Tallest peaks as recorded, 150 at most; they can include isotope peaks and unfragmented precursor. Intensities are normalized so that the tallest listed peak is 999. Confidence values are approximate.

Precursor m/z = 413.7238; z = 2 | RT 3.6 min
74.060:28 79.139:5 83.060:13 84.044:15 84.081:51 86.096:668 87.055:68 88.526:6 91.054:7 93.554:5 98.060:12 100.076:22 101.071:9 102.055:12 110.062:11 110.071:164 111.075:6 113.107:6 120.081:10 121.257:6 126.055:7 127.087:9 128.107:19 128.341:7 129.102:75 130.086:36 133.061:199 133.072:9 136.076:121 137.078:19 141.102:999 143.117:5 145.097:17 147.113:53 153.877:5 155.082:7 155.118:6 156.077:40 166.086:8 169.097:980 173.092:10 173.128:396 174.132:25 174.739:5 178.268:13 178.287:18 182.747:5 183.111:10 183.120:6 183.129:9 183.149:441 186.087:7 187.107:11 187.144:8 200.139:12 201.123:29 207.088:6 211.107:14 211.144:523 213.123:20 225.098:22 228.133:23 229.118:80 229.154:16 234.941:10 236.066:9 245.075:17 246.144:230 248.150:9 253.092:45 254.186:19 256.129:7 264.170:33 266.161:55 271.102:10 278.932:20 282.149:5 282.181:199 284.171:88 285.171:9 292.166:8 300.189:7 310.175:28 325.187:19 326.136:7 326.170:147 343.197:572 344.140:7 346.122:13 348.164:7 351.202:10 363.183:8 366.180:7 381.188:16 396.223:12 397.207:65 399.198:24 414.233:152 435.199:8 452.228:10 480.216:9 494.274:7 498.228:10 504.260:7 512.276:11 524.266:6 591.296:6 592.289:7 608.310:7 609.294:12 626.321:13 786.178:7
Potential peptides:
  SLNLDHK 70%
Neutral mass: 825.433 Da
Interpreted peaks:
mz,ion
147.113,y1
284.171,y2
399.198,y3
626.321,y5
201.123,b2
129.102,y1-H2O
130.086,y1-NH3
266.161,y2-H2O
381.188,y3-H2O
494.274,y4-H2O
608.310,y5-H2O
609.294,y5-NH3
183.111,b2-H2O
173.128,a2
480.216,int NLDH
84.081,Imm-K-NH3
86.096,Imm-L/I
87.055,Imm-N
110.071,Imm-H
111.075,Imm-H isotope
174.132,a2 isotope

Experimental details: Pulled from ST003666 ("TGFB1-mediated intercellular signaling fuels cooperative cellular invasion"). The sample was prepared from Homo sapiens. The sample: material: conditioned medium; strain: follower subpopulation. The digestion used trypsin. Recorded with HCD fragmentation (instrument: Thermo Orbitrap Fusion Lumos Tribrid).